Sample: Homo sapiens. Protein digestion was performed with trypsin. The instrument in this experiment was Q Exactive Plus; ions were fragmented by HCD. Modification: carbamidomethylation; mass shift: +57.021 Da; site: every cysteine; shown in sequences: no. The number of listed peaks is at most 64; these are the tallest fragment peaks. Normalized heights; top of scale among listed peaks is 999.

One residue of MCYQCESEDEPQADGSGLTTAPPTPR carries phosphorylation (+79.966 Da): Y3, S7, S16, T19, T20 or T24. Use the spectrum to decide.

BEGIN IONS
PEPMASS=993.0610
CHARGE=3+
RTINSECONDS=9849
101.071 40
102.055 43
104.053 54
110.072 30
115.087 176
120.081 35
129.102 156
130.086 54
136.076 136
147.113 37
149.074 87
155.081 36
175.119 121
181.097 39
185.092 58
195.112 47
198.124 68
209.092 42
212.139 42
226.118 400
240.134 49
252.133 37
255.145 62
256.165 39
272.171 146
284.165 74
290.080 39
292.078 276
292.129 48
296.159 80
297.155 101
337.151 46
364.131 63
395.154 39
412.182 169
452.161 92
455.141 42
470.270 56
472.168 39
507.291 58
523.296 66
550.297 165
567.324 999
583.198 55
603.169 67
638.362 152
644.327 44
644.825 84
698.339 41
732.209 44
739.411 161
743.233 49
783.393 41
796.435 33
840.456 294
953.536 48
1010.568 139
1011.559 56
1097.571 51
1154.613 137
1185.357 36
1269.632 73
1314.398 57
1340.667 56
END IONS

b3+ at 455.141, b4+ at 583.198 and b5+ at 743.233 can be explained by S7 but not by Y3. Placement on S7 fits y12+ at 1154.613, y13+ at 1269.632 and y14+ at 1340.667; placement on S16 does not. The modification must be on S7, not on T19, to fit y8+ at 840.456, y10+ at 1010.568 and y12+ at 1154.613. Modified at S7: MCYQCES[+79.9663]EDEPQADGSGLTTAPPTPR.

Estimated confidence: 99%
Fragment annotation: 101.071 immonium Q; 102.055 immonium E; 104.053 immonium M; 136.076 immonium Y; 175.119 y1+; 195.112 internal PP; 198.124 internal PQ-CO; 226.118 internal PQ; 255.145 y2-NH3+; 272.171 y2+; 284.165 y5++; 290.080 internal CE; 292.078 b2+; 292.129 internal YQ; 296.159 internal PPT; 297.155 internal PQA; 412.182 internal PQAD; 452.161 internal CYQ; 455.141 b3+; 470.270 y4+; 550.297 y5-NH3+; 567.324 y5+; 583.198 b4+; 638.362 y6+; 739.411 y7+; 743.233 b5+; 783.393 y16++; 840.456 y8+; 953.536 y9+; 1010.568 y10+; 1154.613 y12+; 1185.357 b9-H3PO4+; 1269.632 y13+; 1314.398 b10-H3PO4+; 1340.667 y14+